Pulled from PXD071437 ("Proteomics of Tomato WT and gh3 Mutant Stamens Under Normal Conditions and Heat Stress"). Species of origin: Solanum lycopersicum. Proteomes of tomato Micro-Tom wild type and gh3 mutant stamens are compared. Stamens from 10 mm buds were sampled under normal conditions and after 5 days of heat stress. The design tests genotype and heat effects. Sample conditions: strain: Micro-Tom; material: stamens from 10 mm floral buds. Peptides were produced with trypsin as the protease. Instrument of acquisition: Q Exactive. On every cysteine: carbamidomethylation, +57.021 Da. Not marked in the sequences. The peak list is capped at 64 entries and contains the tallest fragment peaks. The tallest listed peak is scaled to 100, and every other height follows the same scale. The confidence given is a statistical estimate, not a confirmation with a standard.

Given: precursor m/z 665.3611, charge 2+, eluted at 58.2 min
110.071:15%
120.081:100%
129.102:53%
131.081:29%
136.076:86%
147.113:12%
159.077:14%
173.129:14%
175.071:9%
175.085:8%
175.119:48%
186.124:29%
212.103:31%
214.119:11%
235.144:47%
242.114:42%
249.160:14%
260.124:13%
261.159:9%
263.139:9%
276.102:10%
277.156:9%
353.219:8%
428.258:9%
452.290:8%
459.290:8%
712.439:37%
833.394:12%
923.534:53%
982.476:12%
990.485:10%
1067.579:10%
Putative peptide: SATFPNPGVVVNK
Estimated probability: 99%
Calculated monoisotopic mass: 1328.7089 Da
Precursor mass error: -0.9 ppm
Explained intensity: 59%
Cleavages seen: 7 of 12
From protein: Subtilisin-like protease SBT3 (sbt3, O82777)
Position in protein: 434-446
Observed mass: 1328.708 Da
Order taken from the database: S1-A2, P5-N6, P7-V9
Matched peaks: 120.081 = imm(F), 129.102 = y1-H2O, 923.534 = y9, 242.114 = b3-H2O, 712.439 = y7, 212.103 = internal-PN, 186.124 = internal-VN-CO, 131.081 = a2, 159.077 = b2, 260.124 = b3, 147.113 = y1, 214.119 = internal-VN, 261.159 = y2, 452.290 = internal-PGVVV, 459.290 = y4, 353.219 = internal-PGVV